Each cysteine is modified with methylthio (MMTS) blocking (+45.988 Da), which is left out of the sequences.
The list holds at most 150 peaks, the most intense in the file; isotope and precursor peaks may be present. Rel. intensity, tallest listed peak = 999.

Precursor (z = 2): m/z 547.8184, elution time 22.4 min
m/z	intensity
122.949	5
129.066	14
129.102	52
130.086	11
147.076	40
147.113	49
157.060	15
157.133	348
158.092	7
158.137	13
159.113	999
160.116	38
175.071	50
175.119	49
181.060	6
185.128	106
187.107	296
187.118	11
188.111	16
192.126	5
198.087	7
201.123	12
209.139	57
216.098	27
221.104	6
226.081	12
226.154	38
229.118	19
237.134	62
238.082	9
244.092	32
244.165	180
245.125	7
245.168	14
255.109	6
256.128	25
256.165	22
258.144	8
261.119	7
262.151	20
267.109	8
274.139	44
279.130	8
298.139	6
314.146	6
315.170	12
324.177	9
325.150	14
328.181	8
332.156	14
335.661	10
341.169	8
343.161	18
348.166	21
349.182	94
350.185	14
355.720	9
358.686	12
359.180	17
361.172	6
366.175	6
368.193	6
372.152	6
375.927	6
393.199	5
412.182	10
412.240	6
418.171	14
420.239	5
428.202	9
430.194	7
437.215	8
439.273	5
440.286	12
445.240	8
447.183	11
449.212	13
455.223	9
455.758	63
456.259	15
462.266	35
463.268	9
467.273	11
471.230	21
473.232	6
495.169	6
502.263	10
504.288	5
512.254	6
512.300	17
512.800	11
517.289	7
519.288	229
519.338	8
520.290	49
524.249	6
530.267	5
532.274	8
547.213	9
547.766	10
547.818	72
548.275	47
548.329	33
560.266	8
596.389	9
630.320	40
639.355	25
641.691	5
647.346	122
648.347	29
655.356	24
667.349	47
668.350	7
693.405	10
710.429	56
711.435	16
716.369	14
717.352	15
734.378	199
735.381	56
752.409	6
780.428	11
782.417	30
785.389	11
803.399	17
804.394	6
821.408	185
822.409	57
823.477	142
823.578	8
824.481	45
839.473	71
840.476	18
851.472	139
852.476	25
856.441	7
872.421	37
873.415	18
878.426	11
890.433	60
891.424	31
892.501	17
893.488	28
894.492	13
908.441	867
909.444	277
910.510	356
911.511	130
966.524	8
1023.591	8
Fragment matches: y1 +K (147.113), y2 +P (244.165), y4 +PV (440.286), y5 +R (596.389), y6 +N (710.429), y6++ (355.720), y7 +E (839.473), y7++ (420.239), y8 +A (910.510), y8++ (455.758), y9 +I (1023.591), y9++ (512.300), b2 +AI (185.128), b3 +A (256.165), b6 +ENR (655.356), b6++ (328.181), b7 +P (752.409), b8 +V (851.472), y1-H2O (129.102), y1-NH3 (130.086), y2-H2O (226.154), y6-NH3 (693.405), y8-H2O (892.501), y8-NH3 (893.488), b7-NH3++ (368.193), a2 (157.133), a8 (823.477), parent++ (547.818), internal NRPV (467.273), internal AENR (471.230), a2 iso1 (158.137), y2 iso1 (245.168), y8++ iso1 (456.259), y9++ iso1 (512.800), y6 iso1 (711.435), a8 iso1 (824.481), y7 iso1 (840.476), b8 iso1 (852.476), y8-NH3 iso1 (894.492), y8 iso1 (911.511)
Match: AIAENRPVPK
Match probability: 99%
Modified residues: none
Formula: C48H83N15O14
Monoisotopic mass: 1093.6244 Da
Protein: Glycosyltransferase (AXG93_2415s1120, A0A176VVU5)
Location: 239-248
Probable second peptide in the scan: SVSSSQGISSR/2 at m/z 547.77, with y1 (175.119), b2 (187.107), y2 (262.151), b3 (274.139), y3 (349.182), b4 (361.172), y4 (462.266), y5 (519.288), y6 (647.346), y7 (734.378), y8 (821.408), y9 (908.441)

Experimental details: Sample origin: Marchantia polymorpha. Cleavage enzyme: trypsin. Data were collected with HCD fragmentation on Orbitrap Exploris 480.